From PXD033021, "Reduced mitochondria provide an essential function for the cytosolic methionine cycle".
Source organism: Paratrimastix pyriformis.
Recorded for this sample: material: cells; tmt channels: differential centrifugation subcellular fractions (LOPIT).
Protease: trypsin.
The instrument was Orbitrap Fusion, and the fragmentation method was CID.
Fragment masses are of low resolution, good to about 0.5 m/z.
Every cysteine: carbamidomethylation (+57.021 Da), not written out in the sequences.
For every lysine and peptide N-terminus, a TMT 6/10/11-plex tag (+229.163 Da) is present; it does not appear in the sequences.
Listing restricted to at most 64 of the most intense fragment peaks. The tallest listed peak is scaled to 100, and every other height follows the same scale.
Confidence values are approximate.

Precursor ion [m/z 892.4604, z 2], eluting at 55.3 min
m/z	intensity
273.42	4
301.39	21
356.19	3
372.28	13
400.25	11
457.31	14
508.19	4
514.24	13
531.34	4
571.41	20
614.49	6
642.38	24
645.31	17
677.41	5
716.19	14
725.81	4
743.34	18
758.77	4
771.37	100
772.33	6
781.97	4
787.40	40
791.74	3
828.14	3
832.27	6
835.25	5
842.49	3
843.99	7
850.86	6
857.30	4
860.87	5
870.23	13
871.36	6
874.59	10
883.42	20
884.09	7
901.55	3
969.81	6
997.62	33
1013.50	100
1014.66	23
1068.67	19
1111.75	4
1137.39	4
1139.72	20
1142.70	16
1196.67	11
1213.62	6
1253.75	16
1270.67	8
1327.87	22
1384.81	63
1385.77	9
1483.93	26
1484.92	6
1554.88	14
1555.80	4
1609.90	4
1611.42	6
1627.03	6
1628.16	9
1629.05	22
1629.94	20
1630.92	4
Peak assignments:
m/z 531.34: y5
m/z 645.31: y7
m/z 716.19: y8
m/z 787.40: y9
m/z 1013.50: y11
m/z 1142.70: y12
m/z 1213.62: y13
m/z 1270.67: y14
m/z 1327.87: y15
m/z 1384.81: y16
m/z 1483.93: y17
m/z 301.39: b1
m/z 400.25: b2
m/z 457.31: b3
m/z 571.41: b5
m/z 642.38: b6
m/z 771.37: b7
m/z 997.62: b9
m/z 1068.67: b10
m/z 1139.72: b11
m/z 1196.67: b12
m/z 1253.75: b13
m/z 1609.90: b17
m/z 273.42: a1
m/z 372.28: a2
m/z 614.49: a6
m/z 743.34: a7
m/z 1111.75: a11
m/z 514.24: b4 or y5-NH3
m/z 883.42: precursor-H2O²⁺
m/z 772.33: b7 13C
m/z 1014.66: y11 13C
m/z 1385.77: y16 13C
m/z 1484.92: y17 13C
Best match: AVGGGAEPEAAGGPTASR
Estimated confidence: confident
Alternative assignments: none found
Calculated monoisotopic mass: 1782.9063 Da | Error: -0.0 ppm | Backbone bonds with an ion: 13 of 17 | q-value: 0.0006 | Source protein: THUMP domain-containing protein (PAPYR_1522, A0ABQ8URU2) | Protein positions: 307-324 | Measured neutral mass: 1782.906 Da | Peptide ends: one end was not made by the enzyme | Stretches of unproven order: P8-E9, P14-S17